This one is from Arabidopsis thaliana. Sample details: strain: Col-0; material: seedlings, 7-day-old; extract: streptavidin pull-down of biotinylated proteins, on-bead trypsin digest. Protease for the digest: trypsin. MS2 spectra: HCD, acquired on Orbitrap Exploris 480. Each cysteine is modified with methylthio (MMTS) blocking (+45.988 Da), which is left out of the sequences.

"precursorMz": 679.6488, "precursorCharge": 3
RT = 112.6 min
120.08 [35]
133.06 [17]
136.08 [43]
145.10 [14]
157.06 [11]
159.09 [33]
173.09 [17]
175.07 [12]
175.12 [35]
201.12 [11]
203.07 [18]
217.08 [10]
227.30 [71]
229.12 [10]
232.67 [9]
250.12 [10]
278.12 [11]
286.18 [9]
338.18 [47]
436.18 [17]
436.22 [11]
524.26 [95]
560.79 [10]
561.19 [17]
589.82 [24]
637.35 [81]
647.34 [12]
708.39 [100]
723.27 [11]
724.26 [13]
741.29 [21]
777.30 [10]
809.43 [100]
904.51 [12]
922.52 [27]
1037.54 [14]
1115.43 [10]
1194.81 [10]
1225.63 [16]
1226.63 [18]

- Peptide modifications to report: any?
  None.

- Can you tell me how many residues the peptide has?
  18 amino acid residues.

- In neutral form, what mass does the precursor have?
  From (m/z − 1.00728) × 3 we get 2035.925 Da.

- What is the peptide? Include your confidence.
  SDGGFNYASTDLTALWYR [99%]

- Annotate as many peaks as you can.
  120.08 [imm. F]; 136.08 [imm. Y]; 145.10 [internal TA-28]; 159.09 [imm. W]; 173.09 [internal TA]; 175.07 [a2]; 175.12 [y1]; 201.12 [internal DL-28]; 203.07 [b2]; 217.08 [internal TD]; 229.12 [internal DL]; 250.12 [internal NY-28]; 278.12 [internal NY]; 286.18 [internal LTA]; 338.18 [y2]; 436.18 [internal NYAS]; 524.26 [y3]; 560.79 [y9-18^2+]; 561.19 [b6-17]; 637.35 [y4]; 708.39 [y5]; 723.27 [b7-18]; 724.26 [b7-17]; 741.29 [b7]; 809.43 [y6]; 904.51 [y7-18]; 922.52 [y7]; 1037.54 [y8]; 1115.43 [b11]; 1225.63 [y10]; 1226.63 [y10 isotope]

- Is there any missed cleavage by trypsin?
  No missed sites.

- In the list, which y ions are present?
  y1, y2, y3, y4, y5, y6, y7, y8 and y10.